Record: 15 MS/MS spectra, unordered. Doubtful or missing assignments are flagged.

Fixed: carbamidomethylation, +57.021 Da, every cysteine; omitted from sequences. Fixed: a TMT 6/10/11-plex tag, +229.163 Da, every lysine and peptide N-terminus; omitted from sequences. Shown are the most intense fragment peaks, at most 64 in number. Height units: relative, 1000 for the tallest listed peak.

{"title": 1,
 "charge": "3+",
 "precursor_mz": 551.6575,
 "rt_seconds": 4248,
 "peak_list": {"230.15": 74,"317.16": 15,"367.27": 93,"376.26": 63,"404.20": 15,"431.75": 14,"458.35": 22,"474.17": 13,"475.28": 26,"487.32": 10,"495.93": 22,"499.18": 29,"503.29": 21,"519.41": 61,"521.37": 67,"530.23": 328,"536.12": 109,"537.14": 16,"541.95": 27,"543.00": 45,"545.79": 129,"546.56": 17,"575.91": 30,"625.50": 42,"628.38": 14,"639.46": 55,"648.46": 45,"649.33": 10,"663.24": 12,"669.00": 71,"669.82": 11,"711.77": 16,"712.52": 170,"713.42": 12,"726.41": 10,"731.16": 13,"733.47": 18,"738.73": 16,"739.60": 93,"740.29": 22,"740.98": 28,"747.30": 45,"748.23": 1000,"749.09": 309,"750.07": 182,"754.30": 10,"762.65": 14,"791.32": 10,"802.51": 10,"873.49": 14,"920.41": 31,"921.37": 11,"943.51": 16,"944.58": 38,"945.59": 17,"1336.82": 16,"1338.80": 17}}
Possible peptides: {"SSVCQEKK": "very likely"}
PTMs: only the fixed ones
Observed mass: 1651.951 Da
Annotated peaks:
y2++ 367.27
a3 475.28
y4++ 495.93
b3 503.29
prec-H2O+++ 545.79
y5++ 575.91
y6++ 625.50
b7++ 639.46
y7++ 669.00
b6 920.41
b6 iso1 921.37

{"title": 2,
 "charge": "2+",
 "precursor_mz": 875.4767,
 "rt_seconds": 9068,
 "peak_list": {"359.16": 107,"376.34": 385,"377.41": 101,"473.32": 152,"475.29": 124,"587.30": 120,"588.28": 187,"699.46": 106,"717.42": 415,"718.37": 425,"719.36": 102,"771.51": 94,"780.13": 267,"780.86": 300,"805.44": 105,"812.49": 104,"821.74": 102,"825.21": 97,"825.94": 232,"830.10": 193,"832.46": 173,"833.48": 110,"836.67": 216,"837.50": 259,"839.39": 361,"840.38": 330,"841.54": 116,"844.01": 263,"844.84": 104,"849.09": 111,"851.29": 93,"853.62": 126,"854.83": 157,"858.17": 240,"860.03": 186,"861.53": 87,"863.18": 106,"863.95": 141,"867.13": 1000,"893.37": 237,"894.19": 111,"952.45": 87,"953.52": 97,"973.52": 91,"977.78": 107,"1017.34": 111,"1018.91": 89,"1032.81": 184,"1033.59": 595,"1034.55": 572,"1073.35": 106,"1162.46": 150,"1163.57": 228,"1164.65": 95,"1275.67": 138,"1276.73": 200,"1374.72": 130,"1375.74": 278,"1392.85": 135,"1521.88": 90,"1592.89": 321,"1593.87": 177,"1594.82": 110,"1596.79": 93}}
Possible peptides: {"ENNMSLDEIVK": "near certain"}
PTMs: only the fixed ones
Protein's organism: Rattus norvegicus
Observed mass: 1748.939 Da
Annotated peaks:
b1 359.16
y1 376.34
y1 iso1 377.41
b2 473.32
y2 475.29
b3 587.30
y3 588.28
y4-H2O 699.46
y4 717.42
b4 718.37
b4 iso1 719.36
b5 805.44
y5 832.46
y5 iso1 833.48
y7 1032.81
b7 1033.59
b8 1162.46
y8 1163.57
y8 iso1 1164.65
b9 1275.67
b10 1374.72

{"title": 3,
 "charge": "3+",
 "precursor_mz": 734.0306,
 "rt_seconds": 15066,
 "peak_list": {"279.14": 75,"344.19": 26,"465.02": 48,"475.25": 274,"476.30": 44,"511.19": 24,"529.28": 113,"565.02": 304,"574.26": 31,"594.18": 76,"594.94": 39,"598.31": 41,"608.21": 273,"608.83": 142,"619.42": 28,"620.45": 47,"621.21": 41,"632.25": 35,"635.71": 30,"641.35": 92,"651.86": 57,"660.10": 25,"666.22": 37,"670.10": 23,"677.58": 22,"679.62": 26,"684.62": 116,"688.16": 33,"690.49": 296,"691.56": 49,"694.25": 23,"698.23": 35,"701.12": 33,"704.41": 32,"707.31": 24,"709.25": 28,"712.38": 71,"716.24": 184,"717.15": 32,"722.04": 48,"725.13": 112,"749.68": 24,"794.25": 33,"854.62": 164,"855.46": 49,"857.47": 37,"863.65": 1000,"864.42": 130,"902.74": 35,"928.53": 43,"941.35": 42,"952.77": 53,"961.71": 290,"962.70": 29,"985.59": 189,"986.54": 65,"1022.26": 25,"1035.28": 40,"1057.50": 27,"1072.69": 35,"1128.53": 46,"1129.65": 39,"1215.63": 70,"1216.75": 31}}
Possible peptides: {"FYDMAAEASPDAQVPVFL": "very likely"}
PTMs: only the fixed ones
Observed mass: 2199.070 Da
Annotated peaks:
y2 279.14
y4 475.25
y4 iso1 476.30
b7++ 529.28
b8++ 565.02
y5 574.26
b9++ 608.21
b14-H2O++ 854.62
b5 857.47
b14++ 863.65
b6 928.53
b16++ 961.71
y9 985.59
y9 iso1 986.54
b7 1057.50
y10 1072.69
b8 1128.53
b8 iso1 1129.65
b9 1215.63
b9 iso1 1216.75

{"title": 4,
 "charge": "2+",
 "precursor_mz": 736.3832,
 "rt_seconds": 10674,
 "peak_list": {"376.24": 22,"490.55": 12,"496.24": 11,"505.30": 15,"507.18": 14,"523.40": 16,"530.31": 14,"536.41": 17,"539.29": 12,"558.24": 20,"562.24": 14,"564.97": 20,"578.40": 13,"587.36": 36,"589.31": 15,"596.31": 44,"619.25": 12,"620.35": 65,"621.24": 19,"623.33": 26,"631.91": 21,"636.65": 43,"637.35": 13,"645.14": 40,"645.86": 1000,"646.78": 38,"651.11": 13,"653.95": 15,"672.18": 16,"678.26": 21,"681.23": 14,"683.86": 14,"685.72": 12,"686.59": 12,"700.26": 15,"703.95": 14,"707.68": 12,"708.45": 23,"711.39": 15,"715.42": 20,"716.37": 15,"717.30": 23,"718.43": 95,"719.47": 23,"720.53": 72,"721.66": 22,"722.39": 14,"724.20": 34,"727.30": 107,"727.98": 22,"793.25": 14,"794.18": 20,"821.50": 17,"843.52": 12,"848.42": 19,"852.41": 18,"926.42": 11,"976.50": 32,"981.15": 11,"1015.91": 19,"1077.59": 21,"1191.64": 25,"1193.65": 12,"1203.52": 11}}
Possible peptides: {"NYILDQTNVY": "very likely"}
PTMs: only the fixed ones
Protein's organism: Rattus norvegicus
Observed mass: 1470.752 Da
Annotated peaks:
b3 620.35
b3 iso1 621.24
b4-H2O 715.42
prec-H2O++ 727.30
b6 976.50
b7 1077.59
b8 1191.64

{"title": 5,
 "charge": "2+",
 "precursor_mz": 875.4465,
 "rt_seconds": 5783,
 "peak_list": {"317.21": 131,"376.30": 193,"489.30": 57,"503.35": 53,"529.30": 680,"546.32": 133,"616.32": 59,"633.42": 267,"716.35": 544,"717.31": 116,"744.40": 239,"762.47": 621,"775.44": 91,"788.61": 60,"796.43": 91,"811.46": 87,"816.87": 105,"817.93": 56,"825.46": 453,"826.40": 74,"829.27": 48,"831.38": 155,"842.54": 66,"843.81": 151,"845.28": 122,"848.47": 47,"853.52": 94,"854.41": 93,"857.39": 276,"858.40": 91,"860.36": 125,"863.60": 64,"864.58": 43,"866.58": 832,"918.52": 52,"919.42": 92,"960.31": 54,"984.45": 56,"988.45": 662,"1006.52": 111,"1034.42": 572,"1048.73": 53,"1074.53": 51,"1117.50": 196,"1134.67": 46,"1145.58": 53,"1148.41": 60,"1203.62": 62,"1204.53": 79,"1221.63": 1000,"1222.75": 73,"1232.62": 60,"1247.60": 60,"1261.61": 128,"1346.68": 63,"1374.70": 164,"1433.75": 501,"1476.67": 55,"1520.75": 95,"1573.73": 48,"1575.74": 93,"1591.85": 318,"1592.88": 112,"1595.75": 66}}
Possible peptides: {"SPDSQEDESGIK": "near certain"}
PTMs: only the fixed ones
Protein's organism: Rattus norvegicus
Observed mass: 1748.878 Da
Annotated peaks:
b1 317.21
y1 376.30
y2 489.30
b3 529.30
y3 546.32
b4 616.32
y4 633.42
a5 716.35
b5 744.40
y5 762.47
prec-H2O++ 866.58
b7 988.45
y7 1006.52
b8 1117.50
y8 1134.67
y9-H2O 1203.62
b9 1204.53
y9 1221.63
y9 iso1 1222.75
b10 1261.61
a11 1346.68
b11 1374.70
y11 1433.75

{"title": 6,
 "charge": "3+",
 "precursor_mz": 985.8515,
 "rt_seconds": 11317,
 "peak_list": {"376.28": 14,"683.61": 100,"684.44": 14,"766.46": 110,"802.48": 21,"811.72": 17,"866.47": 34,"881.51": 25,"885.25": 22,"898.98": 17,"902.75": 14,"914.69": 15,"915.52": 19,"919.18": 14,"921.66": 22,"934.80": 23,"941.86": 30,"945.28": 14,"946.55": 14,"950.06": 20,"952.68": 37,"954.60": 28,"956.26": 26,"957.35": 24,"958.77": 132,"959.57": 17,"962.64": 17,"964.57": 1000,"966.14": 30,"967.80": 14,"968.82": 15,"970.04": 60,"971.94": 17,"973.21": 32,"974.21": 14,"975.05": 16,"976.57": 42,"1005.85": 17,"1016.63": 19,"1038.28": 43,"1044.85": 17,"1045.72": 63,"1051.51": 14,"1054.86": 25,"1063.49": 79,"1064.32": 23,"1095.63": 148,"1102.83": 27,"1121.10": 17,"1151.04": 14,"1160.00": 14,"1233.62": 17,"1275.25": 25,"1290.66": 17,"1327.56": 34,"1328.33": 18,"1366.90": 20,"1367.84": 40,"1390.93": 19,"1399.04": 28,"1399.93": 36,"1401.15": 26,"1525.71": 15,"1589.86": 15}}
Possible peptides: {"LM(ox)FNDFLSSSSDKQN(deam)NLYK": "very likely"}
PTMs: oxidation on M2 and deamidation on N15
Protein's organism: Rattus norvegicus
Observed mass: 2954.533 Da
Annotated peaks:
y7++ 683.61
y4 766.46
b5 866.47
y5 881.51
b13-H2O++ 964.57
b14++ 1038.28
y14++ 1045.72
b15++ 1095.63

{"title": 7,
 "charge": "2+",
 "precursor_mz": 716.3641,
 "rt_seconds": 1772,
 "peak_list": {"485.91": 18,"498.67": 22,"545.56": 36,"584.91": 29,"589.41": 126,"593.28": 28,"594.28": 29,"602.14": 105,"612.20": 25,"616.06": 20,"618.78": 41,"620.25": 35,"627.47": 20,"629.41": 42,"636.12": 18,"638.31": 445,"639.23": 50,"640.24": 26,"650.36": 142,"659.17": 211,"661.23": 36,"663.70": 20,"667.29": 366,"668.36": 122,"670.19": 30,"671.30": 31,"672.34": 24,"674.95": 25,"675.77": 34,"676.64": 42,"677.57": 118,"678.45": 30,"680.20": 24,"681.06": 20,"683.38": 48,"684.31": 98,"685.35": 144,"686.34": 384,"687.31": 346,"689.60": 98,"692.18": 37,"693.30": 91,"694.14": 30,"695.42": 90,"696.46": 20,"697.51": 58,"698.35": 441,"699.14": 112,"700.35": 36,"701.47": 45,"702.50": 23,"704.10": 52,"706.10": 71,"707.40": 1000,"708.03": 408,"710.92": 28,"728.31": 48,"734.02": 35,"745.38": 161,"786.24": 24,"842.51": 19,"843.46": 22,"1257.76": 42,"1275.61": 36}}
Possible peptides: {"GGGGGGDRGAAGASR": "toss-up"}
Observed mass: 1430.714 Da
Annotated peaks:
y7 589.41
prec-H2O++ 707.40
y8-NH3 728.31
y8 745.38
y9-H2O 842.51
b14 1257.76

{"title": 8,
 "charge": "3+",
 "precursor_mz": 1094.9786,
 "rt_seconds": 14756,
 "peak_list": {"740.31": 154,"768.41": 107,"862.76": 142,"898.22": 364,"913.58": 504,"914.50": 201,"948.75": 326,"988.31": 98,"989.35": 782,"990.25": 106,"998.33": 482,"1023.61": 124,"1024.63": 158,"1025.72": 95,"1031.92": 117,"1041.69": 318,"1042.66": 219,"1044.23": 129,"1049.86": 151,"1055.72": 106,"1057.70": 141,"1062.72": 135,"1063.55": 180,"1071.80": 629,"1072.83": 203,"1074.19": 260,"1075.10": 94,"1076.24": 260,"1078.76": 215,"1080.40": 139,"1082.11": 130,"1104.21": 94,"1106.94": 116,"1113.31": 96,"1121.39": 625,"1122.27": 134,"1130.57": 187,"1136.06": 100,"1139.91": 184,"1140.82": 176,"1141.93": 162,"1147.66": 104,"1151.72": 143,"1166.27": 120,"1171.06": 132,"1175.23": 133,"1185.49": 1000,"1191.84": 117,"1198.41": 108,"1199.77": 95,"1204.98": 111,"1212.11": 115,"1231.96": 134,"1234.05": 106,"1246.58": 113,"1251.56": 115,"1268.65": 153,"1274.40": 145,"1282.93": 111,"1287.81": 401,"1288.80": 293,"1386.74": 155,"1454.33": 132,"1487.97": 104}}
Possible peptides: {"SVKFLFGGLAGMGATVFVQPLDLVK via the M+1 peak": "very likely"}
PTMs: only the fixed ones
Protein's organism: Rattus norvegicus
Observed mass: 3281.914 Da (M+1 peak)
Annotated peaks:
b13++ 862.76
b14++ 898.22
y6 913.58
y6 iso1 914.50
b15++ 948.75
y24+++ or b16-H2O++ 989.35
b16++ 998.33
y7-NH3 1024.63
y7-NH3 iso1 1025.72
y7 1041.69
y7 iso1 1042.66
b17++ 1071.80
b18++ 1121.39
b19++ 1185.49
y9 1287.81
y9 iso1 1288.80
y10 1386.74
b24++ 1454.33
y11 1487.97

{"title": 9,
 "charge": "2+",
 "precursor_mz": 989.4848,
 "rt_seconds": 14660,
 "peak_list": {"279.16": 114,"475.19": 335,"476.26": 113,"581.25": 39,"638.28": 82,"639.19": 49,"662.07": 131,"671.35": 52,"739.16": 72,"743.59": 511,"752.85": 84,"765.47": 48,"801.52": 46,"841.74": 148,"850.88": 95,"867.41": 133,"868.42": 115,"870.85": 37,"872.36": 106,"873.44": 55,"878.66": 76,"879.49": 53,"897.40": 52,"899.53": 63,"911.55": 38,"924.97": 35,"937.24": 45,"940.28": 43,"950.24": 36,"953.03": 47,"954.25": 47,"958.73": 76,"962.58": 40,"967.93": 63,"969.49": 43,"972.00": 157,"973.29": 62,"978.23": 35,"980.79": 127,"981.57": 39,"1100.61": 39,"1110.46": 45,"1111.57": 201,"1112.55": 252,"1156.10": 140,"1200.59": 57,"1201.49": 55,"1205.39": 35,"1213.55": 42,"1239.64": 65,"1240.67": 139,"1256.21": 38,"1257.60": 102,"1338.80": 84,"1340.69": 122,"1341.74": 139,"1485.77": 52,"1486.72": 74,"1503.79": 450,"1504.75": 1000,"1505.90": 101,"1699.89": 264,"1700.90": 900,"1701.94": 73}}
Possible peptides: {"EEDFFTLQTYPVPY": "near certain"}
PTMs: only the fixed ones
Observed mass: 1976.955 Da
Annotated peaks:
y2 279.16
y4 475.19
y4 iso1 476.26
y5 638.28
y7 867.41
b5 897.40
y8-H2O 962.58
prec-H2O++ 980.79
b7 1111.57
b8 1239.64
b9 1340.69
b10-H2O 1485.77
b10-NH3 1486.72
b10 1503.79
b12 1699.89

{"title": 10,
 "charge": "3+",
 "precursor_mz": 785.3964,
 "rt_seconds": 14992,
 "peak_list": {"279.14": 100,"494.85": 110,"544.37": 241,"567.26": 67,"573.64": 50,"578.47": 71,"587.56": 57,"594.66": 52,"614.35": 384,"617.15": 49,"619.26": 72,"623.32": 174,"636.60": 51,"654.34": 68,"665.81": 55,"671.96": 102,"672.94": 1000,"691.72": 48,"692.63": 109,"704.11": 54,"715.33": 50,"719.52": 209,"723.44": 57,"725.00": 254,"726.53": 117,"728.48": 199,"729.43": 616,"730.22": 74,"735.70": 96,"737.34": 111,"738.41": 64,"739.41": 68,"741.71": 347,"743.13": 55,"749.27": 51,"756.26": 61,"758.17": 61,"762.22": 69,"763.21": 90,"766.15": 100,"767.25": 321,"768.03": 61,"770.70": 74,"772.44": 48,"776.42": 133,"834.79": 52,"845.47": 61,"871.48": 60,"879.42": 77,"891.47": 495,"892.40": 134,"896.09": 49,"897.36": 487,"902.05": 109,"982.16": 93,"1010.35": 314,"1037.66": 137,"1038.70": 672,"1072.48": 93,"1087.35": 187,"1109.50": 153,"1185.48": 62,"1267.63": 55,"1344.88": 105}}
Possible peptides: {"ALSGGLYPVSAVLCDDDIM(ox)L": "very likely"}
PTMs: oxidation on M19
Protein's organism: Rattus norvegicus
Observed mass: 2353.167 Da
Annotated peaks:
y2 279.14
b8++ 494.85
b9++ 544.37
b11-H2O++ 614.35
b11++ 623.32
b12++ 672.94
b6 728.48
b13++ 729.43
y6 737.34
y6 iso1 738.41
y7-H2O 879.42
b7 891.47
b7 iso1 892.40
y7 897.36
b17++ 982.16
y8 1010.35
b18++ 1038.70
y9 1109.50
y11 1267.63
b12 1344.88

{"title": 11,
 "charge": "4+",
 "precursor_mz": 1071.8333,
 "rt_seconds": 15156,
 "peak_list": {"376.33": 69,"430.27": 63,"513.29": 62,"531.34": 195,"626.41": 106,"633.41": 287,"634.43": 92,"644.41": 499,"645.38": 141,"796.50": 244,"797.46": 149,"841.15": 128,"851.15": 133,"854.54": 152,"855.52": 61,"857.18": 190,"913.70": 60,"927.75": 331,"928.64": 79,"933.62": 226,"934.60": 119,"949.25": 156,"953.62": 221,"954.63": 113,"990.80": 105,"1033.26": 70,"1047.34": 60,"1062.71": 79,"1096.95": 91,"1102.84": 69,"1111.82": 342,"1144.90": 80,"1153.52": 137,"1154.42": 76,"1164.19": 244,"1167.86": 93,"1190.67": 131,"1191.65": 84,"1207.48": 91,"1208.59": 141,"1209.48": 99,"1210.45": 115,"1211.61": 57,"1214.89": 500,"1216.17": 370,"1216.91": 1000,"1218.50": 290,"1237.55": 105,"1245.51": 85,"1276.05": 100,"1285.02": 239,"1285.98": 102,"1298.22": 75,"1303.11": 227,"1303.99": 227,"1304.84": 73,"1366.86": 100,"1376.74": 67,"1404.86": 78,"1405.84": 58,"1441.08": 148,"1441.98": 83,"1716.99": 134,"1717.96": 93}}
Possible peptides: {"EATIPIVN(deam)GLSDLYHPIQILADYLTLQEHYGSLK": "likely"}
Observed mass: 4283.304 Da
Annotated peaks:
y1 376.33
b2 430.27
b3-H2O 513.29
b3 531.34
b4-H2O 626.41
y4 633.41
y4 iso1 634.43
b4 644.41
b4 iso1 645.38
y5 796.50
y5 iso1 797.46
y12++ 841.15
b6 854.54
b6 iso1 855.52
y20+++ 857.18
b15++ 927.75
y6 933.62
y6 iso1 934.60
y22+++ 949.25
b7 953.62
b7 iso1 954.63
y15++ 990.80
y16++ 1047.34
y7 1062.71
b18++ 1096.95
b19++ 1153.52
y18++ 1167.86
y8 1190.67
y8 iso1 1191.65
y19++ 1216.17
b21++ 1245.51
y20++ 1285.02
y10 1404.86
y10 iso1 1405.84
b24++ 1441.08
b14 1716.99
b14 iso1 1717.96

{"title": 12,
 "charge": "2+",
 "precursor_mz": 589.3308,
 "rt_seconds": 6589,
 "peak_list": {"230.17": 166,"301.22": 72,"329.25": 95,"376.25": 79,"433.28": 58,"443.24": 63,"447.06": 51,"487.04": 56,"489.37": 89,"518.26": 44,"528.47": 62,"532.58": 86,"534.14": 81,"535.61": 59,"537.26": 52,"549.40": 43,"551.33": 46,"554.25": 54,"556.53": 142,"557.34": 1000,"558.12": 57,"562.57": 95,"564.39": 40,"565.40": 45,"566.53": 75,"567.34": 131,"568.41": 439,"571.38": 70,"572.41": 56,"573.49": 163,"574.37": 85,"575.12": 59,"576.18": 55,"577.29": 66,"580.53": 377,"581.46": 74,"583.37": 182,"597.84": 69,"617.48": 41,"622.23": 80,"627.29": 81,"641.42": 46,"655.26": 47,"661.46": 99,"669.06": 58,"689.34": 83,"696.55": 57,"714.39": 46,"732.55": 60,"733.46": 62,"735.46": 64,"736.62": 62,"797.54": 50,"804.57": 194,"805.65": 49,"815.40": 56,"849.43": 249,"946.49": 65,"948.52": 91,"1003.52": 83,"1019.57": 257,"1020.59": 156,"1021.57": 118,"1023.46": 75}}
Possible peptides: {"VNIASTMGR": "near certain"}
PTMs: only the fixed ones
Protein's organism: Rattus norvegicus
Observed mass: 1176.647 Da
Annotated peaks:
a1 301.22
b1 329.25
b2 443.24
a3 528.47
y5-NH3 534.14
y5 551.33
b3 556.53
prec-H2O++ 580.53
y6 622.23
b4 627.29
b5 714.39
y7 735.46
b6-H2O 797.54
b6 815.40
y8 849.43
b7 946.49
b8 1003.52

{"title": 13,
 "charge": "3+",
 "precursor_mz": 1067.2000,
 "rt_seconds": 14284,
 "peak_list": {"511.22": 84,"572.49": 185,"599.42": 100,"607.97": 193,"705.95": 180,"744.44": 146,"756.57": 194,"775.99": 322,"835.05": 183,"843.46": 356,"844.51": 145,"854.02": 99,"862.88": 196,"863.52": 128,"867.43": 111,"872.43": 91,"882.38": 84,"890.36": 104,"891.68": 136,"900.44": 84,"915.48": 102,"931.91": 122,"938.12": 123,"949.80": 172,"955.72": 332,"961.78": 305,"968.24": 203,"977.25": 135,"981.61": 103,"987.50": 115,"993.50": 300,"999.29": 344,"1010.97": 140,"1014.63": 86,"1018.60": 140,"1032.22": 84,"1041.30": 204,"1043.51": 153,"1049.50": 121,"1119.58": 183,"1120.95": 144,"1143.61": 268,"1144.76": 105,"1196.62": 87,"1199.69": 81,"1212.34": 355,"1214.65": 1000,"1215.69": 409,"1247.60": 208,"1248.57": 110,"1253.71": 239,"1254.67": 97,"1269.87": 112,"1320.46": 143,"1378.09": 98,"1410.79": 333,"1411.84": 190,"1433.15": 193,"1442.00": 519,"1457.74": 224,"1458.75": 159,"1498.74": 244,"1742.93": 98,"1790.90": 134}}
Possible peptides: {"EGSLQVGNEAPVTGSSPLGATQLDTDGALW": "very likely"}
PTMs: only the fixed ones
Protein's organism: Rattus norvegicus
Observed mass: 3198.578 Da
Annotated peaks:
b9++ 572.49
b5 744.44
b13++ 756.57
b6 843.46
b6 iso1 844.51
y8-H2O or b16++ 872.43
y8 890.36
b7 900.44
b18-H2O++ 968.24
b18++ 977.25
b8 1014.63
y9 1018.60
b20-H2O++ 1032.22
b20++ 1041.30
y10 1119.58
b9 1143.61
b9 iso1 1144.76
b10-H2O 1196.62
b23++ 1212.34
b10 1214.65
b10 iso1 1215.69
y12 1247.60
y12 iso1 1248.57
b24++ 1269.87
b25++ 1320.46
b12 1410.79
b12 iso1 1411.84
b28++ 1442.00
y14 1457.74
y14 iso1 1458.75
b29++ 1498.74
b16 1742.93

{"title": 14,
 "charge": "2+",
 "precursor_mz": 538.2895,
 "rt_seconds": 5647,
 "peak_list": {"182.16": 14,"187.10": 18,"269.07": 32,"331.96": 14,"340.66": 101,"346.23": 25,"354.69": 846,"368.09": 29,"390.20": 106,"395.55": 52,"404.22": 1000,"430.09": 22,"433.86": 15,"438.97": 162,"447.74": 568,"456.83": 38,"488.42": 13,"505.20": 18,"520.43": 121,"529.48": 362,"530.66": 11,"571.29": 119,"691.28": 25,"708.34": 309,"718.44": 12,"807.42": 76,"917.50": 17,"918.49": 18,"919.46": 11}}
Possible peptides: {"NLNHVSY": "near certain"}
PTMs: only the fixed ones
Protein's organism: Rattus norvegicus
Observed mass: 1074.564 Da
Annotated peaks:
y2 269.07
b4++ 354.69
y3 368.09
b5++ 404.22
b6++ 447.74
prec-H2O++ 529.48
b3 571.29
b4-NH3 691.28
b4 708.34
b5 807.42

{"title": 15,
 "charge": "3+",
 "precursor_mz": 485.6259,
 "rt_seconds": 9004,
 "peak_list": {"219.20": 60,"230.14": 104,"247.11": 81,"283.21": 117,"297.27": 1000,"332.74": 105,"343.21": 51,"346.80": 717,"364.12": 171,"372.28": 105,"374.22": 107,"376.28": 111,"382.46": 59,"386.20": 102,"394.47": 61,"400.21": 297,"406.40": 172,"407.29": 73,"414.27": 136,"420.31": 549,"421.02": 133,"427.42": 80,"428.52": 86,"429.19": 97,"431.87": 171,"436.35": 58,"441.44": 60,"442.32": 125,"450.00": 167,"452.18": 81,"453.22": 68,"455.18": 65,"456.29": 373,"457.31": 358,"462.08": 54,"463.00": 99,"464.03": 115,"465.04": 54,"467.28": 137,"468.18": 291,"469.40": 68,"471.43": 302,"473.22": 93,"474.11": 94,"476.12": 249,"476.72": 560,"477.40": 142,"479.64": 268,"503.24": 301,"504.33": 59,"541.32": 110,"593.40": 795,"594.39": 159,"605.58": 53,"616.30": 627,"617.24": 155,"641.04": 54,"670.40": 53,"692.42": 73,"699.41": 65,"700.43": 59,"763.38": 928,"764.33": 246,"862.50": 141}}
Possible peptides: {"ILHVFLEQAR": "near certain"}
PTMs: only the fixed ones
Protein's organism: Rattus norvegicus
Observed mass: 1453.856 Da
Annotated peaks:
b3++ 297.27
b1 343.21
b4++ 346.80
y3 374.22
y6++ 382.46
b5++ 420.31
y7++ 431.87
b2 456.29
b6++ 476.72
prec-H2O+++ 479.64
y4 503.24
y4 iso1 504.33
b7++ 541.32
b3 593.40
b3 iso1 594.39
b8++ 605.58
y5 616.30
y5 iso1 617.24
b9++ 641.04
b4 692.42
y6 763.38
y6 iso1 764.33
y7 862.50

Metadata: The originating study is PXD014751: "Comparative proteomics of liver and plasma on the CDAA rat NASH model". The material is from Rattus norvegicus. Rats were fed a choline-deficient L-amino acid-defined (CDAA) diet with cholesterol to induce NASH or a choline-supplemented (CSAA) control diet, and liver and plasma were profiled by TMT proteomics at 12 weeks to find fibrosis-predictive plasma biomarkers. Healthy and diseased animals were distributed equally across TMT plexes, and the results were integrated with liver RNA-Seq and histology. Experimental condition: strain: Han Wistar (RjHan:WI); time: 12 weeks on diet; diet: CDAA and CSAA animals mixed in one TMT plex. The protease here was trypsin. Note that the data were acquired on Orbitrap Fusion Lumos with CID fragmentation. Low-resolution MS/MS; allow 0.5 m/z on fragment masses.